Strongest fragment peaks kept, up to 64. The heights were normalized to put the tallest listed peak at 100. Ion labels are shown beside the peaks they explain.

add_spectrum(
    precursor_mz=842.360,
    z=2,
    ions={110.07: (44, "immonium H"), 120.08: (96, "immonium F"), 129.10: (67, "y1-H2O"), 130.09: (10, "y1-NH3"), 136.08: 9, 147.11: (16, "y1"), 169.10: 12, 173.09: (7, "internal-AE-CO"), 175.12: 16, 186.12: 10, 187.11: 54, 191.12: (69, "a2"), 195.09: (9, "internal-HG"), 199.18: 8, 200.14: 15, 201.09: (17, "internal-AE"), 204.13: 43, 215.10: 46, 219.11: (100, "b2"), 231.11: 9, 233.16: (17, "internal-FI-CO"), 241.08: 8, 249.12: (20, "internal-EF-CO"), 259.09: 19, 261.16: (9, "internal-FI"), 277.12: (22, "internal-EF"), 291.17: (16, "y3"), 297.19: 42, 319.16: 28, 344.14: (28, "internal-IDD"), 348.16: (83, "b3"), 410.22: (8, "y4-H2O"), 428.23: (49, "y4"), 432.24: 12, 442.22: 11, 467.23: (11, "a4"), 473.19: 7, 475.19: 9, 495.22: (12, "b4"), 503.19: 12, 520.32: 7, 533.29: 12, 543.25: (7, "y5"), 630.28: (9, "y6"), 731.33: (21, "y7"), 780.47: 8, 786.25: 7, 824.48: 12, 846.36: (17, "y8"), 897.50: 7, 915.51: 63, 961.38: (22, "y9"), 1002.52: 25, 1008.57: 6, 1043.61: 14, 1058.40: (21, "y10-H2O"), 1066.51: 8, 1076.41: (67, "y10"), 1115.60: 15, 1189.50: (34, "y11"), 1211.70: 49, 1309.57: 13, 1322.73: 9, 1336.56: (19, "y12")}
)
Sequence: FAEFIDDDTSDHGSK
Reliability: high
Monoisotopic mass: 1682.7060 Da
Protein match: Replication factor C subunit 1 (LOC118262427, A0A9R0EEX3)
Residues: 311-325

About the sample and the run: Organisms in this study: Spodoptera frugiperda and Trichoplusia ni. Proteins were proteolysed with trypsin. Fragment m/z values are singly charged equivalents where a charge could be assigned, and as recorded otherwise.